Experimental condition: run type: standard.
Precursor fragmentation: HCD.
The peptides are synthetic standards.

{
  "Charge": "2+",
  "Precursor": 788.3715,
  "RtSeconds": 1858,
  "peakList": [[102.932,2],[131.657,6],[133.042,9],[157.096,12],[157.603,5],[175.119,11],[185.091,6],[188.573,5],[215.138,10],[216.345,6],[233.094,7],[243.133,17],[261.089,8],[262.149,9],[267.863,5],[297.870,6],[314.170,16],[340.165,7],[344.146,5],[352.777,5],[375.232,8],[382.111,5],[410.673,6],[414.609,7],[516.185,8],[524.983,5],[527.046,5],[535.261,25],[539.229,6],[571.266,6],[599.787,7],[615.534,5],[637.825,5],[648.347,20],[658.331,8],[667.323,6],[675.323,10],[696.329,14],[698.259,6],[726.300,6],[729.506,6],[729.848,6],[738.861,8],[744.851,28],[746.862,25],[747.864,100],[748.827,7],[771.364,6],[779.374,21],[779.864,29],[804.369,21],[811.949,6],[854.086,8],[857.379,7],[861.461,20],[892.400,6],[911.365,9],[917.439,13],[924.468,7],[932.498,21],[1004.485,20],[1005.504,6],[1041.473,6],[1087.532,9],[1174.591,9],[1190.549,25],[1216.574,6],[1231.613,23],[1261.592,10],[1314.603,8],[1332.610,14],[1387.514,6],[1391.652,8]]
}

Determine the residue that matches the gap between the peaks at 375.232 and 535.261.
Subtraction gives 160.029, which matches the residue mass of cysteine (C) with carbamidomethylation (160.031).

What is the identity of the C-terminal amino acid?
R = arginine.

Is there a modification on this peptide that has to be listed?
The answer is yes: carbamidomethylation on C3 and carbamidomethylation on C11.

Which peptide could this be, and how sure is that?
  SPC(cam)GNQANVLC(cam)ISR (0.99)

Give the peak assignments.
133.042 -> Imm-C(cam) | 157.096 -> a_2 | 175.119 -> y_1 | 185.091 -> b_2 | 262.149 -> y_2 | 375.232 -> y_3 | 516.185 -> b_5 | 535.261 -> y_4 | 648.347 -> y_5 | 696.329 -> y_12(2+) | 698.259 -> b_7-17 | 744.851 -> y_13(2+) | 779.374 -> precursor-18(2+) | 779.864 -> precursor-17(2+) | 861.461 -> y_7 | 911.365 -> b_9-17 | 932.498 -> y_8 | 1041.473 -> b_10 | 1174.591 -> y_10 | 1231.613 -> y_11 | 1314.603 -> b_12 | 1391.652 -> y_12